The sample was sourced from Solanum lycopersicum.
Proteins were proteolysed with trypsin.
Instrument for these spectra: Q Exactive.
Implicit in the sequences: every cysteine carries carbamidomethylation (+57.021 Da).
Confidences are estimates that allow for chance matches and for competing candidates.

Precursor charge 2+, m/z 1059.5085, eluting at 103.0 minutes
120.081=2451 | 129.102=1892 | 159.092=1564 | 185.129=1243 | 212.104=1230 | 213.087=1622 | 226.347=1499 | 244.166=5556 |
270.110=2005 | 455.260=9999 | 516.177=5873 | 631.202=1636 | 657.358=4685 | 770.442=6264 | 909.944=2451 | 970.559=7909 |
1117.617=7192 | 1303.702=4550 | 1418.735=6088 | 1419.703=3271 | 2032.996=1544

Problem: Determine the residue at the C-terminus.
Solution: Lysine, K.

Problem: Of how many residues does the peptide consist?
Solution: Peptide length = 19 residues.

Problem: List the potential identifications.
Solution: IADPDGMDWFSIITTPNPK
Confidence: 0.90

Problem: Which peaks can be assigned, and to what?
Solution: 455.260: y4, 970.559: y9, 1117.617: y10, 770.442: y7, 1418.735: y12, 516.177: int(PDGMD), 244.166: y2, 657.358: y6, 1303.702: y11, 120.081: F immonium, 909.944: y16^2+, 270.110: int(PDG), 129.102: y1-18, 213.087: int(DP), 159.092: W immonium, 185.129: b2, 212.104: int(PN)

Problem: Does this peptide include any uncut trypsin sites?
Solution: None were missed.